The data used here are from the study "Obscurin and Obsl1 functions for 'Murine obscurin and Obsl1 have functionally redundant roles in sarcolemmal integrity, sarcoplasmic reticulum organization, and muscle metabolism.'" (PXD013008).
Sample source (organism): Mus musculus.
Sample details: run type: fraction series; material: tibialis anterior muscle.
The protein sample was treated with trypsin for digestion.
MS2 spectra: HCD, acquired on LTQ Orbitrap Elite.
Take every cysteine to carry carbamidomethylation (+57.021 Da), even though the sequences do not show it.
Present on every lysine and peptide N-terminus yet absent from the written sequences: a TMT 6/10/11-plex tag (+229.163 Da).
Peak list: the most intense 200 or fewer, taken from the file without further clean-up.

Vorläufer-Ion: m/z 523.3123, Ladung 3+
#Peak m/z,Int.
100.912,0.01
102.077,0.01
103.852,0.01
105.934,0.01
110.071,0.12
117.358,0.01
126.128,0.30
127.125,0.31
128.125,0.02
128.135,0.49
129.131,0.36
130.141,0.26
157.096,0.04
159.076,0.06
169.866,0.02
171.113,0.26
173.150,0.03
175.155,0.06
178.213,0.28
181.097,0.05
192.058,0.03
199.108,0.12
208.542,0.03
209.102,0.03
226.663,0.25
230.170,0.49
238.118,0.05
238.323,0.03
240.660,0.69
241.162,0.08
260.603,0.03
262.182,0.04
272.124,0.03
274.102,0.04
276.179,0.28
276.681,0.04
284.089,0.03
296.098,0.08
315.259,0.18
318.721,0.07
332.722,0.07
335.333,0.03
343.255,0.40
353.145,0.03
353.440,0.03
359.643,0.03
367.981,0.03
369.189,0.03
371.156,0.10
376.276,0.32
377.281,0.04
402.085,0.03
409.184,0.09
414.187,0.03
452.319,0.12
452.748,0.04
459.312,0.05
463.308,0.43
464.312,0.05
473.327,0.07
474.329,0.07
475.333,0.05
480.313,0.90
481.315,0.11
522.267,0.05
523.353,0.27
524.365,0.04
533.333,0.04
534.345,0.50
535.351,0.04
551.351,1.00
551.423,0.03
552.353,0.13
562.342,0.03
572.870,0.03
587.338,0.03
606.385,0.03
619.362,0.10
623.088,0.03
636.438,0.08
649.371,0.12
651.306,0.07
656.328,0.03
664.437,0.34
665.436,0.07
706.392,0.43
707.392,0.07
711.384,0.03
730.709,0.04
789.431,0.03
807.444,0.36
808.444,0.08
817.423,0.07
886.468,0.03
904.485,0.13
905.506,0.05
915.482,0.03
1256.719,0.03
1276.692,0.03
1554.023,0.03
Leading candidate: IHALPTGDASK
Posterior probability: 99%
Lower-ranked matches: none
Modified residues: only the fixed ones
Molecular formula: C64[13C]8H120N16[15N]2O20
Monoisotopic mass: 1566.9135 Da
Precursor error: +1.0 ppm
Intensity explained: 77%
Bond coverage: 10 of 10
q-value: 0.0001
Protein match: Filamin-C (Flnc, Q8VHX6)
Location: 1629-1639
Peak identities: 110.071 immonium H, 126.128 tag reporter, 127.125 tag reporter, 128.125 tag reporter, 128.135 tag reporter, 129.131 tag reporter, 130.141 tag reporter, 159.076 internal-TG, 171.113 internal-PT-CO, 181.097 internal-PT-H2O, 199.108 internal-PT, 209.102 internal-HA, 230.170 cleaved tag, 240.660 b(2) 2+, 241.162 b(2) 2+ iso1, 274.102 internal-TGD, 276.179 b(3) 2+, 276.681 b(3) 2+ iso1, 315.259 a(1), 332.722 b(4) 2+, 343.255 b(1), 371.156 internal-PTGD, 376.276 y(1), 377.281 y(1) iso1, 452.319 a(2), 452.748 y(7) 2+, 463.308 y(2), 464.312 y(2) iso1, 480.313 b(2), 481.315 b(2) iso1, 534.345 y(3), 535.351 y(3) iso1, 551.351 b(3), 552.353 b(3) iso1, 636.438 a(4), 649.371 y(4), 664.437 b(4), 665.436 b(4) iso1, 706.392 y(5), 707.392 y(5) iso1, 789.431 y(6)-H2O, 807.444 y(6), 808.444 y(6) iso1